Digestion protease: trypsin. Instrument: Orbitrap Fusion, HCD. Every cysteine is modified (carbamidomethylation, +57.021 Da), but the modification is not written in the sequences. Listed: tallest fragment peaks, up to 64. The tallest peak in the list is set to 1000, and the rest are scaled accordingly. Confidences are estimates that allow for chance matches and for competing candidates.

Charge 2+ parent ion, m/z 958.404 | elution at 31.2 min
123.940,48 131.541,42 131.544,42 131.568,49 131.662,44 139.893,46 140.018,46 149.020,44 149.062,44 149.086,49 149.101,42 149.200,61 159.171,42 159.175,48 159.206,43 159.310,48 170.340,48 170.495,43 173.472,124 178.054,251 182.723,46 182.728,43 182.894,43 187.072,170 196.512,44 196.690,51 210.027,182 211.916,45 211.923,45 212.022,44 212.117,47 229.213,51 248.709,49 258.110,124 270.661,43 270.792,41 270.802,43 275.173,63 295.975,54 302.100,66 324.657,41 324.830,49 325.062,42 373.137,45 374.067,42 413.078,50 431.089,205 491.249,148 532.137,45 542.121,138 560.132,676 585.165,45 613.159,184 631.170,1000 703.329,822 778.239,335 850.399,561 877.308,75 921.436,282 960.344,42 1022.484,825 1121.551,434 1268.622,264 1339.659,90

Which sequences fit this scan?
{"CDDGEAFVTAFPDSEGAK": "confident"}

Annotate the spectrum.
{"y10": 1022.484, "y7": 703.329, "y8": 850.399, "y11": 1121.551, "y9": 921.436, "y12": 1268.622, "y5": 491.249, "int GEA": 258.110, "y13": 1339.659, "int DGE": 302.100, "y3": 275.173, "int DGEA": 373.137}

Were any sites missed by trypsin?
No missed cleavages.

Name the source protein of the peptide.
Iron-sulfur cluster carrier protein (parA_4, A0A2C9CGY8, Kuenenia stuttgartiensis), residues 257 to 274; number of other genes with the same peptide: 2.

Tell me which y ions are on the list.
y3, y5, y7, y8, y9, y10, y11, y12 and y13.